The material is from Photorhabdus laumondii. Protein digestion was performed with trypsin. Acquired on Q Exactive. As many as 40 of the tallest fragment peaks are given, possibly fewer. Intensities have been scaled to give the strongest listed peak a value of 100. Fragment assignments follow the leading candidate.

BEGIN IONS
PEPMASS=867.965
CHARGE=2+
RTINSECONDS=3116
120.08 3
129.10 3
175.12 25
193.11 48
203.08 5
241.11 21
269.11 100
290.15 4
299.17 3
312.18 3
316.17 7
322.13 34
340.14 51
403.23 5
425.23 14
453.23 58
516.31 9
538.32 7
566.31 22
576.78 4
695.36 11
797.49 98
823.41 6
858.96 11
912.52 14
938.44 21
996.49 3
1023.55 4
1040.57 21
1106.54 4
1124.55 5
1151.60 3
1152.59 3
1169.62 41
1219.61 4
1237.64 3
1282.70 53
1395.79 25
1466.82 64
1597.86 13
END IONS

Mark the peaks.
175.12 y1
203.08 internal-MA
241.11 a2
269.11 b2
290.15 y2
316.17 internal-MAI
322.13 b3-H2O
340.14 b3
403.23 y3
425.23 a4
453.23 b4
516.31 y4
538.32 a5
566.31 b5
695.36 b6
797.49 y7
823.41 b7
858.96 prec-H2O^2+
912.52 y8
938.44 b8
1023.55 y9-NH3
1040.57 y9
1151.60 y10-H2O
1152.59 y10-NH3
1169.62 y10
1219.61 b11
1282.70 y11
1395.79 y12
1466.82 y13
1597.86 y14

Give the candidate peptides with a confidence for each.
HMAIIEQDPAILLDR 99%
Likely co-fragmented peptide: AQVVVLGAGPAGYSAAFR, charge 2, m/z 867.47; its peaks: b3 299.17, y10 996.49, y12 1124.55, y13 1237.64